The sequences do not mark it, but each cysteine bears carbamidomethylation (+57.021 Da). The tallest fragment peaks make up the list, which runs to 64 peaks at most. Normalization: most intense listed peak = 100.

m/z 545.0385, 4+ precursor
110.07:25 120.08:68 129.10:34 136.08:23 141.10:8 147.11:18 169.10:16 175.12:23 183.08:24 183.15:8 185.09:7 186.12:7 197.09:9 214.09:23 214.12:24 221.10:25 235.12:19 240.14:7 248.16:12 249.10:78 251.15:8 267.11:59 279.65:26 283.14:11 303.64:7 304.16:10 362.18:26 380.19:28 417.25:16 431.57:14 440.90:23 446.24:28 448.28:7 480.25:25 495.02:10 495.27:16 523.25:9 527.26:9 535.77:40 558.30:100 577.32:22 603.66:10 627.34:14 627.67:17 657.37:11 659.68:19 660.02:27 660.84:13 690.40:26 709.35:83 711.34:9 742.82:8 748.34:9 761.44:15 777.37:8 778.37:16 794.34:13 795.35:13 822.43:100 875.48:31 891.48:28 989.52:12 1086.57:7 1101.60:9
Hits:
#1 [+42.0106]-SAPAADHNAAKPIPHVPQASR	90%
Modified residues: acetylation on the N-terminus
Formula: C94H149N31O29
Calculated mass: 2176.1137 Da
Matched intensity: 27%
Backbone bonds with an ion: 8 of 20
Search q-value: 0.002
Neutral mass: 2176.125 Da
Annotation:
ion	m/z
y5	558.30
y8++	446.24
y8	891.48
y19+++ isotope	660.02
y5++	279.65
imm H	110.07
b2-H2O	183.08
y1	175.12
y19+++	659.68
y18+++ isotope	627.67
y19++++ isotope	495.27
y18+++	627.34
y6	657.37
y17+++	603.66
y19++++	495.02
y10	1101.60
int. APA	240.14

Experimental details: Protein digestion was performed with trypsin. The data were collected using HCD fragmentation.